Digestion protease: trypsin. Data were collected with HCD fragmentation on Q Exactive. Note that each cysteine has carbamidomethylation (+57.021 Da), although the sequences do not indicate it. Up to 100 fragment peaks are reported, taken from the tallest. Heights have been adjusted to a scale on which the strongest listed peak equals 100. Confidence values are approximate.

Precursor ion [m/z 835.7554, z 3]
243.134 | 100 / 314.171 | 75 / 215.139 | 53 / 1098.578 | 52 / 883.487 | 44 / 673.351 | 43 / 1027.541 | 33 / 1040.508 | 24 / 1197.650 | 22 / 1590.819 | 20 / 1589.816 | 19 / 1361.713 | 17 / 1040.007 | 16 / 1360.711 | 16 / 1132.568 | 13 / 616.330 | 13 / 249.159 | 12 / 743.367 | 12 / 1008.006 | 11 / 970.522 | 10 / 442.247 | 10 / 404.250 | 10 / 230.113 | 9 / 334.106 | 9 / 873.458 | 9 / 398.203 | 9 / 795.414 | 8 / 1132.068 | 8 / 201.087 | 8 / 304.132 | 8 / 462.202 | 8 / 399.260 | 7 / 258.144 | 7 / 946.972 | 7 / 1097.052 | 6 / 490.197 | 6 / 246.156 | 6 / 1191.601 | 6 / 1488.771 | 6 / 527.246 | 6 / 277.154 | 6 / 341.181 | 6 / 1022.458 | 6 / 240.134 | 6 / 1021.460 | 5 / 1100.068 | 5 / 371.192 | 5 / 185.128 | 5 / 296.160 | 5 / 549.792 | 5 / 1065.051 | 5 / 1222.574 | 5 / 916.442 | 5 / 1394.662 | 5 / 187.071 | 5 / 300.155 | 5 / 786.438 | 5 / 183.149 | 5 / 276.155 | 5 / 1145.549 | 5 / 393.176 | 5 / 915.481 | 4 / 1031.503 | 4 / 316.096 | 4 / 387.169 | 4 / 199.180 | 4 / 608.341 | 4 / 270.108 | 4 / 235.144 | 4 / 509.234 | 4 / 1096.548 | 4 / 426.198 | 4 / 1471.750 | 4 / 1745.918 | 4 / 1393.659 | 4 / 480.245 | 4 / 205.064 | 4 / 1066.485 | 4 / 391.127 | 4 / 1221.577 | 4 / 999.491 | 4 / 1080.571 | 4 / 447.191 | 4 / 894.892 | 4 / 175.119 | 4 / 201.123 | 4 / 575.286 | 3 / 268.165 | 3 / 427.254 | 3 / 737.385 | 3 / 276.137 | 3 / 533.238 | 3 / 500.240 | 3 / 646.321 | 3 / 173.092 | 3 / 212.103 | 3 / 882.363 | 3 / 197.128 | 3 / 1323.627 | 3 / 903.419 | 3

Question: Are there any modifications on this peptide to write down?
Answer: Yes. The peptide carries the following: oxidation on M7.

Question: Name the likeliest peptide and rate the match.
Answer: IEALGEM[Oxidation]GVTQYVAGSPIGPDKEK
ID confidence: very strong
Close rivals: -

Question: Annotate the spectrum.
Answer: 173.092 [int. EA-CO] | 185.128 [int. AL] | 187.071 [int. GE] | 201.087 [int. EA] | 201.123 [int. VT] | 205.064 [int. M[Oxidation]G] | 212.103 [int. TQ-H2O] | 215.139 [a2] | 230.113 [int. TQ] | 243.134 [b2] | 258.144 [y2-H2O] | 268.165 [int. PIG] | 270.108 [int. GPD] | 276.155 [y2] | 296.160 [b3-H2O] | 300.155 [y5-NH3++] | 304.132 [int. M[Oxidation]GV] | 314.171 [b3] | 316.096 [int. GEM[Oxidation]-H2O] | 334.106 [int. GEM[Oxidation]] | 341.181 [int. PDK] | 371.192 [int. EALG] | 391.127 [int. GEM[Oxidation]G] | 393.176 [int. TQY] | 398.203 [int. GPDK] | 399.260 [a4] | 404.250 [y3] | 427.254 [b4] | 442.247 [y8++] | 447.191 [int. LGEM[Oxidation]] | 480.245 [int. PIGPD] | 549.792 [y11++] | 608.341 [int. PIGPDK] | 616.330 [y5] | 673.351 [y6] | 786.438 [y7] | 795.414 [y15++] | 873.458 [y17++] | 883.487 [y8] | 916.442 [b9] | 946.972 [y18++] | 970.522 [y9] | 1008.006 [y20-CH4SO++] | 1027.541 [y10] | 1040.007 [y20++] | 1040.508 [y20++ M+1] | 1080.571 [y11-H2O] | 1096.548 [y21++] | 1097.052 [y21++ M+1] | 1098.578 [y11] | 1100.068 [y22-CH4SO++] | 1132.068 [y22++] | 1132.568 [y22++ M+1] | 1145.549 [b11] | 1197.650 [y12] | 1360.711 [y13] | 1361.713 [y13 M+1] | 1471.750 [y14-NH3] | 1488.771 [y14] | 1589.816 [y15] | 1590.819 [y15 M+1] | 1745.918 [y17]

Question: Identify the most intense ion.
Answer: Peak m/z 243.134 -> b2: the first 2 residues (IE), charge 1+.

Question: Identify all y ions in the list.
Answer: y2, y3, y5, y6, y7, y8, y9, y10, y11, y12, y13, y14, y15, y17, y18, y20, y21 and y22.

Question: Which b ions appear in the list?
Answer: b2, b3, b4, b9 and b11.